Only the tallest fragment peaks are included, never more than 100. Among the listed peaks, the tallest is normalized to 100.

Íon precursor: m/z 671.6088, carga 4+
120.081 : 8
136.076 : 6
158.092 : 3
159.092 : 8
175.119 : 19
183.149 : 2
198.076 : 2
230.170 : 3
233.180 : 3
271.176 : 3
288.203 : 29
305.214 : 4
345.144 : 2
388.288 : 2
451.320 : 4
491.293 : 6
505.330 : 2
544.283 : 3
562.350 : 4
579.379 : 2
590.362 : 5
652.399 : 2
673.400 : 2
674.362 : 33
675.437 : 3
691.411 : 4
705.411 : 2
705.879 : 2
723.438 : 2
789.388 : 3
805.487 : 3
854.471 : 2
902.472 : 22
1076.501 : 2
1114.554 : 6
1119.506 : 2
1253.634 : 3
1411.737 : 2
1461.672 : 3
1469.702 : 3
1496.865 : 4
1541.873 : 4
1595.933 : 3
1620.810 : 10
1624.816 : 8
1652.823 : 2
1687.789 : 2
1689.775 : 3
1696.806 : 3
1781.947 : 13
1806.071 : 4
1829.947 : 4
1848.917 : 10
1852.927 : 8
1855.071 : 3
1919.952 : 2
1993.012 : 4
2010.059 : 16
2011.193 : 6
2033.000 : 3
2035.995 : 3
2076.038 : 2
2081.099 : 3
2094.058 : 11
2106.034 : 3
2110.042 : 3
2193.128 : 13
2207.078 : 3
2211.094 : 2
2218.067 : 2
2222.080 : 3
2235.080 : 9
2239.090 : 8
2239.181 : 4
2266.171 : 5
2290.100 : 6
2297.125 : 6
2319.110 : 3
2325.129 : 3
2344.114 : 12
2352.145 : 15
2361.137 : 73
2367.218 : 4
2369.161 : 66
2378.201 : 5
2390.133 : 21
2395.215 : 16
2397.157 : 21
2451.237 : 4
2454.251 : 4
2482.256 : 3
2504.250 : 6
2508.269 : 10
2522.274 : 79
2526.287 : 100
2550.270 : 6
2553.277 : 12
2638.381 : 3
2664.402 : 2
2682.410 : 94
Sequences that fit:
- (+304.21)-WVTYFNK(+304.21)PDIDAWELR + a sodium ion in place of a proton (+21.982 Da) (site open) 90%
Organism: Rattus norvegicus | Observed mass: 2682.406 Da
Fragment annotation: imm(F) at 120.081, imm(Y) at 136.076, y1-17 at 158.092, imm(W) at 159.092, y1 at 175.119, y2-17 at 271.176, y2 at 288.203, cleaved tag at 305.214, b1 at 491.293, b2 at 590.362, b3-18 at 673.400, y5 at 674.362, b3 at 691.411, y6 at 789.388, b4 at 854.471, y7 at 902.472, y9-17 at 1119.506, b9 at 1781.947, y12 at 1829.947, y13 at 1993.012, b11 at 2010.059, y14-18 at 2076.038, b12 at 2081.099, y14 at 2094.058, y15 at 2193.128, b14-18 at 2378.201

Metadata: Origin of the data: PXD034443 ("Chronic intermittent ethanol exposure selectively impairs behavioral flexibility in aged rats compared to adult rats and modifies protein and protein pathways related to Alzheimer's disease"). The sample originates from Rattus norvegicus. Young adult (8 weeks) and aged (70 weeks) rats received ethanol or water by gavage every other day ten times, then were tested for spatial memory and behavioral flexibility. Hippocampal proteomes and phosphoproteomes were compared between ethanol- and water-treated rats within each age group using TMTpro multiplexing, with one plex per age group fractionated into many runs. Conditions of this sample: material: hippocampus; time: aged (70 weeks old at start); tmt mix: ethanol gavage and water gavage rats; fraction: 16. The sample was digested using trypsin. Acquisition was done on Q Exactive HF.